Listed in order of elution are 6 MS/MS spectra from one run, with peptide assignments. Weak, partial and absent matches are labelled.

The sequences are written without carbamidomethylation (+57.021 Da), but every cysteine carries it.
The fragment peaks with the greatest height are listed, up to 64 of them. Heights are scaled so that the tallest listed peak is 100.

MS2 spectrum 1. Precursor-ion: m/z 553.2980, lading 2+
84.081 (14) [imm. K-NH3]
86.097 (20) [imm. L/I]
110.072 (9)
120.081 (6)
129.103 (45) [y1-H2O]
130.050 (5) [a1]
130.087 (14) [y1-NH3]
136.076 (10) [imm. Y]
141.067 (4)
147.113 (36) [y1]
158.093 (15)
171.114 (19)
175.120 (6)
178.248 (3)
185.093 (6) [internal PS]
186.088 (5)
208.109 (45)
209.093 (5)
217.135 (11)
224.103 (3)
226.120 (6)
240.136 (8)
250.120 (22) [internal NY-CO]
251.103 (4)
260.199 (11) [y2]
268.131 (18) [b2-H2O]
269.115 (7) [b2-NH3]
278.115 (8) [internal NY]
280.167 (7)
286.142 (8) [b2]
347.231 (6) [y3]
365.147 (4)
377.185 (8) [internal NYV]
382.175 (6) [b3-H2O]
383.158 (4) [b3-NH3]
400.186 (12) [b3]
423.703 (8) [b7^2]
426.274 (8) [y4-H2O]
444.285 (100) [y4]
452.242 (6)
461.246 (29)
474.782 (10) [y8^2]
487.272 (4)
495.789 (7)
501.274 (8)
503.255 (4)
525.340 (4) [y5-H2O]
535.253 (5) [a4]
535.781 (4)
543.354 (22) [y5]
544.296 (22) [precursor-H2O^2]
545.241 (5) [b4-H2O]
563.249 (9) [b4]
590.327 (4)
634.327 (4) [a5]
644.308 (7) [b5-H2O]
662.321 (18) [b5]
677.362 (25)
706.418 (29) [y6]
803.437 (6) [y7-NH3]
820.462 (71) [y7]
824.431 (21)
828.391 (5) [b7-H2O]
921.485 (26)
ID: [+27.9949]-EKNYVPSIK, probability 0.90
Precursor mass error: -0.1 ppm; Cleavages seen: 8 of 8; Observed mass: 1104.581 Da

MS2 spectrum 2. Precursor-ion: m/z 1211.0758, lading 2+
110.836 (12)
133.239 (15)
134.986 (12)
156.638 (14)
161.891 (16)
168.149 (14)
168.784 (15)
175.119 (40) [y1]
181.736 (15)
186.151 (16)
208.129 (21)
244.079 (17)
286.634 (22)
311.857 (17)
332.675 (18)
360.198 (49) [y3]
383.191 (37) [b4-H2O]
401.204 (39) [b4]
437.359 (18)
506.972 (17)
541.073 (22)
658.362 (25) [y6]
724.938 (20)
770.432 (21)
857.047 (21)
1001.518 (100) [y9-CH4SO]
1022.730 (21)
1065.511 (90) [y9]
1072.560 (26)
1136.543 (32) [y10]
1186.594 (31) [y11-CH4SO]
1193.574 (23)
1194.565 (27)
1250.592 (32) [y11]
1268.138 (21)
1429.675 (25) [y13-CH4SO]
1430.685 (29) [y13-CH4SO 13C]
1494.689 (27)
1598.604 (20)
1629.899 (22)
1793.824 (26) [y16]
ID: AIDTVQATQNENAPM[+15.9949]YNLAGQR, probability 0.85
Precursor mass error: -0.8 ppm; Cleavages seen: 8 of 21; Observed mass: 2420.137 Da; Cleavage: one end was not made by the enzyme

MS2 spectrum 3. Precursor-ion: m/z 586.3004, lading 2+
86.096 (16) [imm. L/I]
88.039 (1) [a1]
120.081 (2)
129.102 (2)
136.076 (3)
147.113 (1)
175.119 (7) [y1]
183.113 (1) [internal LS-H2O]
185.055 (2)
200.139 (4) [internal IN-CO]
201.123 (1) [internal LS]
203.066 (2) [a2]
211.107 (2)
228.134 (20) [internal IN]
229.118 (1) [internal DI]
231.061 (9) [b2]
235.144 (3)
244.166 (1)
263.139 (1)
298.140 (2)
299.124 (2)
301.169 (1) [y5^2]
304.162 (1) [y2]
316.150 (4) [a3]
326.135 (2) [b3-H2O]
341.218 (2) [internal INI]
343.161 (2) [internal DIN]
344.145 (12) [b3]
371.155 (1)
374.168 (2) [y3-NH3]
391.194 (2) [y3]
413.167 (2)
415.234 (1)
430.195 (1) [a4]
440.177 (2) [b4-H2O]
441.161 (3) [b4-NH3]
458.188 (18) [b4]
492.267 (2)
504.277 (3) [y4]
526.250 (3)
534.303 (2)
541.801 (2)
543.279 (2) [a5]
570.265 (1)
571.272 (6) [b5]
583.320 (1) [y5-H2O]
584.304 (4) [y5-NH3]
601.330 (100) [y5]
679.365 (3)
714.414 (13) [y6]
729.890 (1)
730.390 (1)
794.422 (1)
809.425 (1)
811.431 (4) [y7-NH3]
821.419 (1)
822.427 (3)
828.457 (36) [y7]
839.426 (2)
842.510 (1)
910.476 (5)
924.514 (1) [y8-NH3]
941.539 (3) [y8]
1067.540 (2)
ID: DDINIPLSER, probability 0.99
Precursor mass error: -1.6 ppm; Cleavages seen: 8 of 9; Observed mass: 1170.586 Da; Cleavage: one end was not made by the enzyme

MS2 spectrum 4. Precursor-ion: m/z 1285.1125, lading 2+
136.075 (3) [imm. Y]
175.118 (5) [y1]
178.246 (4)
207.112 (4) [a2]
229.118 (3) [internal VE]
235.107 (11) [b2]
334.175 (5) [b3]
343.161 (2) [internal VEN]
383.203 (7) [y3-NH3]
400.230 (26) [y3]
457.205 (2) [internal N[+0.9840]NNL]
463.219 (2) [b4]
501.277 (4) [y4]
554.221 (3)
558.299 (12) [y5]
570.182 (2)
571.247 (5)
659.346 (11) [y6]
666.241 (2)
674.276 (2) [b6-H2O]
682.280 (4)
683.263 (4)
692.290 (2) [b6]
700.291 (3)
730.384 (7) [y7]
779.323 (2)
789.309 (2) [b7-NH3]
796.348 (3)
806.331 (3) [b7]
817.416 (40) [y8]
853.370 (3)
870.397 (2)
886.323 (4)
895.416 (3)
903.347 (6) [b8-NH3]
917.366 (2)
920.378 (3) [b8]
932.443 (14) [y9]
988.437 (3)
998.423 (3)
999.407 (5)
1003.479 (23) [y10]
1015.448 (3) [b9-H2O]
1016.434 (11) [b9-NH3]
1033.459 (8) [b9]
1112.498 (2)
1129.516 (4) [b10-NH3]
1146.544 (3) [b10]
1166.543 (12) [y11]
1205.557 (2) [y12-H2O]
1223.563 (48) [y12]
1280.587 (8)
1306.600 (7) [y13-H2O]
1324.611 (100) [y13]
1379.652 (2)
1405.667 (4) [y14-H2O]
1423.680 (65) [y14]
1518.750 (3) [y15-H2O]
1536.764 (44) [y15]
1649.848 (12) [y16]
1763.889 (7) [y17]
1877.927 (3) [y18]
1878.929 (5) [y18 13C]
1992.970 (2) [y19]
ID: YAVENN[+0.9840]NNLLVTGYADSATGTPQR, probability 0.65; or YAVEN[+0.9840]NNNLLVTGYADSATGTPQR, probability 0.25; or YAVENNN[+0.9840]NLLVTGYADSATGTPQR, probability 0.05
Too few site-determining ions to place the modification firmly.
Observed mass: 2568.210 Da

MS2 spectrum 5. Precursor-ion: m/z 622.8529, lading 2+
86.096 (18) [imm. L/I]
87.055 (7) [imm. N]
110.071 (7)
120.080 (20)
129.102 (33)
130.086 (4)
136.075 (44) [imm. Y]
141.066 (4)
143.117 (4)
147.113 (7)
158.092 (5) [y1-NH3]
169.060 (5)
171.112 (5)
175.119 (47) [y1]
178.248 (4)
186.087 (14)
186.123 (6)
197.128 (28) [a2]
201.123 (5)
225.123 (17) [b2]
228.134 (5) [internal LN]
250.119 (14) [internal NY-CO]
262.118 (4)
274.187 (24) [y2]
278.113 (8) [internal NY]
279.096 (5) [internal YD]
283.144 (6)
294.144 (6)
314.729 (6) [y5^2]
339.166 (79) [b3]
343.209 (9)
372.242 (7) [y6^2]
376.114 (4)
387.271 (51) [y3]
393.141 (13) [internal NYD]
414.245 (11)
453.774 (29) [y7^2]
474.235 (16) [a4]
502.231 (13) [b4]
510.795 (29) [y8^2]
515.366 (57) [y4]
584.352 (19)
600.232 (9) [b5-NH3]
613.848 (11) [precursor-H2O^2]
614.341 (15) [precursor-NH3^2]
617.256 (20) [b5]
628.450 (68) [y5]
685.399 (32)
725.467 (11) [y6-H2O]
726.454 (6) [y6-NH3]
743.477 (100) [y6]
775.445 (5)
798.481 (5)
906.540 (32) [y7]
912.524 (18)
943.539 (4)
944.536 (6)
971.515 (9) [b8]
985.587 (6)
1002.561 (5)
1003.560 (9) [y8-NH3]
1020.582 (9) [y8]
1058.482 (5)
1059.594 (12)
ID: [-18.0106]-ELNYDLKLVR, probability 0.75
Observed mass: 1243.691 Da

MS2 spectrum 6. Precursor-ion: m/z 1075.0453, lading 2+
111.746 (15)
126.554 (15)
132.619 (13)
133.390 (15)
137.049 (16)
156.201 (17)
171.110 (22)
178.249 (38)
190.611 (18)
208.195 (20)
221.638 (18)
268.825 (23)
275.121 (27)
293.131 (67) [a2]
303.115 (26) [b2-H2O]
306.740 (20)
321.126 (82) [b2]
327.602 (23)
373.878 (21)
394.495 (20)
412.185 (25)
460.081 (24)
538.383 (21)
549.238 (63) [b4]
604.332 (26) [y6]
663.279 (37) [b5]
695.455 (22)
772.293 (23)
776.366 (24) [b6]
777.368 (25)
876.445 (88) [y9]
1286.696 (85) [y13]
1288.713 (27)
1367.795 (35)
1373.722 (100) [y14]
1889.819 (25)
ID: [+42.0106]-MFLDNISPSLIGSQGTDIAK, probability 0.40
Observed mass: 2148.076 Da

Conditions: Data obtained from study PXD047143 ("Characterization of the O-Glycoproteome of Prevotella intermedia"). Biological source: Prevotella intermedia ATCC 25611 = DSM 20706. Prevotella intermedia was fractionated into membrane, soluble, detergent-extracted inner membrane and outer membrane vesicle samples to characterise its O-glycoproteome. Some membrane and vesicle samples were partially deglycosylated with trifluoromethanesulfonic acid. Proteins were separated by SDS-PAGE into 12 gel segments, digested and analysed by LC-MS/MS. Sample conditions: strain: ATCC 25611. The enzyme used for digestion was trypsin. The spectra were recorded on Orbitrap Fusion Lumos.